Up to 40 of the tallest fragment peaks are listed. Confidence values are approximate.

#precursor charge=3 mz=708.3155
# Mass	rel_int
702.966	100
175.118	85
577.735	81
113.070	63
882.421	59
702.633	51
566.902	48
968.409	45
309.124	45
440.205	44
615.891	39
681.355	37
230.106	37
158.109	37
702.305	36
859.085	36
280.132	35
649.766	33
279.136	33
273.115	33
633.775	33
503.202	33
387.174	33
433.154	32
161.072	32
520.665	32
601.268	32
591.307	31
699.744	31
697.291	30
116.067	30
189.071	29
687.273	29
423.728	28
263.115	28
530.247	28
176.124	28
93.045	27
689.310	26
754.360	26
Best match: GMGDTLVQADQSGAYTLSDR with a potassium ion in place of a proton (+37.956 Da) (unlocalised)
Confidence in the match: possible
Fragment annotation: 702.966 = parent-NH3^3+ isotope | 175.118 = y_1 | 882.421 = y_8 | 702.633 = parent-NH3^3+ | 702.305 = parent-H2O^3+ | 273.115 = y_2-NH3 | 161.072 = a_2 | 591.307 = y_5 | 189.071 = b_2 | 754.360 = y_6

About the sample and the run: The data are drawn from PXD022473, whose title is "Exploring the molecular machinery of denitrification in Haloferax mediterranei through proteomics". Sample: Haloferax mediterranei ATCC 33500. Experimental condition: strain: R-4 (ATCC 33500); material: membrane fraction (detergent micelles); genotype: wild type; treatment: anaerobic with 50 mM nitrate (denitrifying); time: 6 days anaerobic incubation; medium: 20% salt water with 0.5% yeast extract; extract: Triton X-100 solubilised membrane proteins; method: reversed-phase peptide LC, positive ESI QTOF, Auto MS/MS. Digestion enzyme: trypsin. These are CID spectra.